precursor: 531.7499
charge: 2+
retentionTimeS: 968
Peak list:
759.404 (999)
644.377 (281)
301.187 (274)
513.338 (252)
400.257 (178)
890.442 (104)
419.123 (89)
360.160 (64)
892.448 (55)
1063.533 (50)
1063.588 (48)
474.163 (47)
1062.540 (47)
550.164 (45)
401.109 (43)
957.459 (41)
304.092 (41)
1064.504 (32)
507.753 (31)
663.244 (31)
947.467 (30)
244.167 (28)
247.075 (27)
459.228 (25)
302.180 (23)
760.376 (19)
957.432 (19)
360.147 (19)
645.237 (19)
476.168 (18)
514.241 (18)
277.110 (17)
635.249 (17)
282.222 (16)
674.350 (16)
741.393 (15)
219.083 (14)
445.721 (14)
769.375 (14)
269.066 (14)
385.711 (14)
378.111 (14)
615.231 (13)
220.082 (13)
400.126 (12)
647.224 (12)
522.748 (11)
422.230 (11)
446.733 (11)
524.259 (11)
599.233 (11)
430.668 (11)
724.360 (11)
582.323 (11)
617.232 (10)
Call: DGMDMIVGPK (0.99)
Modified residues: none
Precursor mass error: -3.1 ppm
Bonds covered: 8 of 9
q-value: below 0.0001
Species: Akkermansia muciniphila
Annotated peaks:
| m/z | ion |
|---|---|
| 244.167 | y2 |
| 247.075 | internal MD |
| 301.187 | y3 |
| 304.092 | b3 |
| 360.160 | internal DMI |
| 378.111 | internal MDM |
| 400.257 | y4 |
| 401.109 | b4-H2O |
| 419.123 | b4 |
| 445.721 | y8²⁺ |
| 459.228 | internal DMIV |
| 513.338 | y5 |
| 522.748 | prec-H2O²⁺ |
| 550.164 | b5 |
| 635.249 | a6 |
| 644.377 | y6 |
| 645.237 | b6-H2O |
| 663.244 | b6 |
| 741.393 | y7-H2O |
| 759.404 | y7 |
| 890.442 | y8 |
| 947.467 | y9 |

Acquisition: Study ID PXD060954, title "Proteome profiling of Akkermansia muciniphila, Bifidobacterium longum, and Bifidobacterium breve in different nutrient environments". Taxonomy: Akkermansia muciniphila ATCC BAA-835. The peptides come from proteins digested with trypsin. MS instrument: timsTOF Pro.